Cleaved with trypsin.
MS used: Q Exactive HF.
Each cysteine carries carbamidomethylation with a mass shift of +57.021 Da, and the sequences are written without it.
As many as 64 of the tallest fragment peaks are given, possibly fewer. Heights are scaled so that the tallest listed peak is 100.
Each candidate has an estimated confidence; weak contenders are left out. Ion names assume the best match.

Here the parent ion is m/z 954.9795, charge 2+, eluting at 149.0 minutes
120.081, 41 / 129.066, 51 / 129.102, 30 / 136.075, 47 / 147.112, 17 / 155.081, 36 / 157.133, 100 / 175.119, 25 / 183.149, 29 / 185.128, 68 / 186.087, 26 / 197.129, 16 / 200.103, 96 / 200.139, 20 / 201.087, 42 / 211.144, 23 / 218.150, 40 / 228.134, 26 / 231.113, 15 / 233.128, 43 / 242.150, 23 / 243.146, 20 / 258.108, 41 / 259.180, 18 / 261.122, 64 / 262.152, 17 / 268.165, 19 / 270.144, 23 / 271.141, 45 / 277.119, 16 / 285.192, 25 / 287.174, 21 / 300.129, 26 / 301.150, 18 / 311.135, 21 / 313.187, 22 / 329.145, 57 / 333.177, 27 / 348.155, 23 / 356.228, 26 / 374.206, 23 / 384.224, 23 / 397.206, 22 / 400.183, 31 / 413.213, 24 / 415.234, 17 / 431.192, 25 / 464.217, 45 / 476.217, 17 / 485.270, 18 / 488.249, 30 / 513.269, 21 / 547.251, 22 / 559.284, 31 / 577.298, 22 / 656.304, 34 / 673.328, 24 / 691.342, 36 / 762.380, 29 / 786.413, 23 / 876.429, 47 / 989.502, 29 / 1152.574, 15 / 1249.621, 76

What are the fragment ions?
y1 +K = 147.112, y2 +A = 218.150, y3 +D = 333.177, y4 +M = 464.217, y5 +I = 577.298, y6 +N = 691.342, y7 +A = 762.380, y8 +N = 876.429, y9 +I = 989.502, y10 +Y = 1152.574, y11 +P = 1249.621, b2 +AI = 185.128, b4 +AG = 313.187, b5 +A = 384.224, b6 +E = 513.269, y1-18 = 129.102, y2-18 = 200.139, y5-18 = 559.284, y6-18 = 673.328, a2 = 157.133, a4 = 285.192, a5 = 356.228, a6 = 485.270, internal-AGA = 200.103, internal-IAG = 242.150, internal-GAE = 258.108, internal-NAN = 300.129, internal-AGAE = 329.145, internal-AEF = 348.155, internal-PYI = 374.206, internal-INAN = 413.213, internal-IMDA = 431.192, internal-PYIN = 488.249, immonium F = 120.081, immonium Y = 136.075

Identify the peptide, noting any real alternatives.
AIAGAEFPYINANIMDAK 99%